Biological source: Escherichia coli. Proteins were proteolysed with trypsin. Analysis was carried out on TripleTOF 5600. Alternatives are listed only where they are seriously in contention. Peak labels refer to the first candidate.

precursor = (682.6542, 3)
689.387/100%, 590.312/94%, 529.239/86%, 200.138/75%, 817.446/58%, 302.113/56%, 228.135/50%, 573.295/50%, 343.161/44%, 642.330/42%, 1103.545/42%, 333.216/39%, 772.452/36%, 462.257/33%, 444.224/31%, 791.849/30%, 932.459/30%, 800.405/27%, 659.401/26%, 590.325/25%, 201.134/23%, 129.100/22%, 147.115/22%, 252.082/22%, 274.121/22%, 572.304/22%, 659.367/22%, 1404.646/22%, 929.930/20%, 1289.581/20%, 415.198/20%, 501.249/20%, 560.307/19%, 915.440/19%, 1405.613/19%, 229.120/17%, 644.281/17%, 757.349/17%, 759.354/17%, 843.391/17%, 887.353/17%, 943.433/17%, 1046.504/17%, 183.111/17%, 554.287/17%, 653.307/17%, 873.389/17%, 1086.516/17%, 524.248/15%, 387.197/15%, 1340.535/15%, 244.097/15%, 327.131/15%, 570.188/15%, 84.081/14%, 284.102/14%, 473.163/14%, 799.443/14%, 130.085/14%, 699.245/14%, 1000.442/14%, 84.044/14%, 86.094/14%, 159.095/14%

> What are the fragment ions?
147.12 is y1, 333.22 is y3, 462.26 is y4, 590.31 is y5, 689.39 is y6, 817.45 is y7, 932.46 is y8, 1046.50 is y9, 1103.55 is y10, 1289.58 is y12, 1404.65 is y13, 759.35 is y14(2+), 228.14 is b2, 343.16 is b3, 529.24 is b4, 642.33 is b5, 757.35 is b6, 943.43 is b8, 1000.44 is b9, 130.09 is y1-NH3, 572.30 is y5-H2O, 573.30 is y5-NH3, 799.44 is y7-H2O, 800.41 is y7-NH3, 915.44 is y8-NH3, 1086.52 is y10-NH3, 843.39 is y15-H2O(2+), 1340.54 is b12-NH3, 200.14 is a2, 501.25 is a4, 229.12 is int ID, 274.12 is int DW-CO, 302.11 is int DW, 415.20 is int IDW, 84.04 is imm E-H2O, 84.08 is imm K-NH3, 86.09 is imm L/I

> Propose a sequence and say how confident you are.
NIDWLDGEGNDQVQESVK (near certain, 99%)

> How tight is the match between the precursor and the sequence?
The mass error is +3.4 ppm, as the calculated m/z is 682.6519.